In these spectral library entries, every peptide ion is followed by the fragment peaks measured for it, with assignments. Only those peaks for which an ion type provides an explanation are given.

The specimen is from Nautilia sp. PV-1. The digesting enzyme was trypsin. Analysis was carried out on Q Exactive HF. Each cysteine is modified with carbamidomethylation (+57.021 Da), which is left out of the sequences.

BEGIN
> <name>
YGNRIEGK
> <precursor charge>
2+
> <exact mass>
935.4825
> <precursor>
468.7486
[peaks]
(129.103,64) [y1-H2O],(130.087,25) [y1-NH3],(136.076,100) [immonium Y],(147.113,20) [y1],(204.134,41) [y2]
(294.148,8) [b5-NH3++],(315.166,8) [y3-H2O],(491.236,29) [b4],(705.369,21) [a6],(716.398,8) [y6]
(733.361,45) [b6],(773.425,48) [y7],(790.383,22) [b7]
END
Certainty: firm, 99%

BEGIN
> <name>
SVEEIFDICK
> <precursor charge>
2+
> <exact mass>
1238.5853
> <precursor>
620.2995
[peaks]
(120.081,25) [immonium F],(129.102,34) [y1-H2O],(130.086,6) [y1-NH3],(147.113,27) [y1],(159.113,100) [a2]
(187.107,34) [b2],(201.123,15) [int VE-CO],(229.118,5) [int VE],(241.082,14) [int EE-H2O],(259.092,17) [int EE]
(307.142,33) [y2],(316.150,7) [b3],(376.186,7) [int IFD],(420.227,19) [y3],(535.254,25) [y4]
(682.320,40) [y5],(795.405,16) [y6],(924.450,5) [y7],(1053.486,28) [y8]
END
Certainty: firm, 99%

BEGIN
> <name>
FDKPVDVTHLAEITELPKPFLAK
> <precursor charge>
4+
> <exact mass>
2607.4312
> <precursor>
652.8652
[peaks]
(102.055,4) [immonium E],(110.072,15) [immonium H],(120.081,42) [immonium F],(129.102,100) [y1-H2O],(130.087,17) [y1-NH3]
(147.113,18) [y1],(169.134,8) [int PV-CO],(183.149,4) [int LP-CO],(197.129,5) [int PV],(201.123,4) [y2-NH3]
(211.144,4) [int LP],(218.150,11) [y2],(226.155,20) [int KP],(235.107,8) [a2],(244.129,15) [int DK]
(251.150,3) [int HL],(312.154,11) [int PVD],(314.171,4) [int VDV],(352.228,4) [y6++],(358.213,7) [int PFL]
(400.754,21) [y7++],(429.249,3) [int PFLA],(457.297,9) [y8++],(457.797,9) [y8++ iso1],(520.266,4) [b9++]
(520.764,4) [b9++ iso1],(569.666,5) [y15+++],(569.999,9) [y15+++ iso1],(575.355,34) [y5],(576.806,4) [b10++]
(583.358,12) [int PKPFL],(612.323,3) [b11++],(636.370,3) [y17+++],(674.713,4) [y18+++],(676.848,19) [b12++]
(702.344,5) [b6],(707.733,4) [y19+++],(728.923,12) [y13++],(733.387,12) [b13++],(740.087,32) [y20+++]
(774.904,13) [b14-H2O++],(783.910,3) [b14++],(785.464,10) [y14++],(800.502,60) [y7],(801.420,4) [b7]
(839.428,5) [b15-H2O++],(848.431,5) [b15++],(902.456,4) [b8],(904.517,3) [y16++],(913.582,9) [y8]
(1042.633,4) [y9],(1143.674,7) [y10]
END
Certainty: firm, 99%

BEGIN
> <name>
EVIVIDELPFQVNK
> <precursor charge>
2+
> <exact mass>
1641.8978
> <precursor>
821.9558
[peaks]
(120.081,12) [immonium F],(129.102,23) [y1-H2O],(147.113,10) [y1],(185.164,31) [int VI-CO],(201.123,47) [a2]
(211.107,10) [b2-H2O],(213.159,23) [int VI],(229.118,73) [b2],(243.133,9) [int EL],(261.156,9) [y2]
(324.191,28) [b3-H2O],(342.201,81) [b3],(358.158,8) [int IDE],(360.223,11) [y3],(373.186,29) [int PFQ]
(423.259,8) [b4-H2O],(441.269,33) [b4],(472.252,7) [int PFQV],(488.282,6) [y4],(732.402,100) [y6]
(845.485,26) [y7],(974.525,20) [y8],(1089.556,62) [y9],(1202.640,45) [y10],(1301.701,33) [y11]
END
Certainty: firm, 99%

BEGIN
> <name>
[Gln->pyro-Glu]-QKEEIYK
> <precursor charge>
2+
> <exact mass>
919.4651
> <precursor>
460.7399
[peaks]
(129.102,100) [y1-H2O],(130.086,32) [y1-NH3],(136.076,32) [immonium Y],(147.113,53) [y1],(215.139,2) [int EI-CO]
(222.123,12) [b2-H2O],(223.108,7) [b2-NH3],(225.123,1) [int EI-H2O],(240.134,35) [b2],(241.081,2) [int EE-H2O]
(243.134,2) [int EI],(259.092,10) [int EE],(292.165,6) [y2-H2O],(293.149,2) [y2-NH3],(310.176,50) [y2]
(351.166,21) [b3-H2O],(354.166,5) [int EEI-H2O],(369.177,17) [b3],(372.178,8) [int EEI],(405.226,2) [y6++]
(423.260,10) [y3],(451.735,4) [p-H2O++],(470.224,2) [a4],(480.208,12) [b4-H2O],(498.219,23) [b4]
(534.293,4) [y4-H2O],(552.303,12) [y4],(583.309,13) [a5],(593.294,5) [b5-H2O],(611.305,11) [b5]
(663.334,8) [y5-H2O],(681.345,25) [y5],(746.374,7) [a6],(774.364,1) [b6]
END
Certainty: firm, 99%

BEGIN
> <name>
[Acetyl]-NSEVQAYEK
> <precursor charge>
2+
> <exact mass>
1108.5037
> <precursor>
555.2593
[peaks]
(102.055,33) [immonium E],(129.065,16) [a1],(129.102,32) [y1-H2O],(147.113,24) [y1],(157.060,18) [b1]
(216.097,75) [a2],(226.082,55) [b2-H2O],(227.066,18) [b2-NH3],(244.093,100) [b2],(356.106,18) [b3-NH3]
(373.135,75) [b3],(421.206,33) [y3-H2O],(737.382,97) [y6],(848.414,26) [y7-H2O],(866.422,62) [y7]
END
Certainty: good, 90%
Could also be: [Acetyl]-NSEVQAEYK [speculative, 10%]